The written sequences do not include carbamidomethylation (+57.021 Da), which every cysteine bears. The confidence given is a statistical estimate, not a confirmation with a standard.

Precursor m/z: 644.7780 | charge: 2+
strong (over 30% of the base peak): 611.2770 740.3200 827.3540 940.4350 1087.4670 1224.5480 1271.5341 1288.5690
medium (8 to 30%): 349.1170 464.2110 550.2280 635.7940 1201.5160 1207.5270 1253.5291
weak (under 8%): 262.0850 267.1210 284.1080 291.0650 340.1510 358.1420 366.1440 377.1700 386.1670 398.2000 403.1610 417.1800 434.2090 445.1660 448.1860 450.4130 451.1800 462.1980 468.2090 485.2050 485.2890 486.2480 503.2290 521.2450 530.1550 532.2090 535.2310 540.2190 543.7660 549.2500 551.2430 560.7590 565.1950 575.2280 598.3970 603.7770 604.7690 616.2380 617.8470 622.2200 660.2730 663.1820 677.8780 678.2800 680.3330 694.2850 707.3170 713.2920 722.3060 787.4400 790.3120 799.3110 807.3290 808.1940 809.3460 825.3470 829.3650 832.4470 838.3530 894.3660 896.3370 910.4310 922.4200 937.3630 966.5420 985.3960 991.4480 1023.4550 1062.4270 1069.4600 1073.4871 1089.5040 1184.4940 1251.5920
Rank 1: SNM[Oxidation]LSEFSSDR
Certainty: very high
Calculated mass: 1287.5401 Da | Precursor mass error: +1.0 ppm | Intensity explained: 52% | Cleavages seen: 7 of 10 | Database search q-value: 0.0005 | Precursor neutral mass: 1287.541 Da | Stretches of unproven order: S8-R11
Ion assignments: internal NM[Oxidation] = 262.0850; b3 = 349.1170; b4-CH4SO = 398.2000; a4 = 434.2090; internal SEFS = 451.1800; b4 = 462.1980; y4 = 464.2110; b5-NH3 = 532.2090; y9-H2O++ = 535.2310; y5 = 611.2770; b6-H2O = 660.2730; b6 = 678.2800; y6-H2O = 722.3060; y6 = 740.3200; b7-H2O = 807.3290; y7-H2O = 809.3460; b7 = 825.3470; y7 = 827.3540; b8-H2O = 894.3660; y8-H2O = 922.4200; y8 = 940.4350; y9-H2O = 1069.4600; y9 = 1087.4670; y10-NH3 = 1184.4940; y10 = 1201.5160

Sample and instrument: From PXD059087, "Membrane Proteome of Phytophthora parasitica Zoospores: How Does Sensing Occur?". Source species: Phytophthora nicotianae. Conditions of this sample: material: zoospore cell body membrane fraction; time: zoospore stage; medium: V8 liquid medium, then 2% water agar for 7 days, zoospores released in water; extract: membrane-enriched (Mem-PER), SDS-PAGE gel band in-gel tryptic digest. Digestion protease: trypsin. The experiment used timsTOF Pro as its mass spectrometer.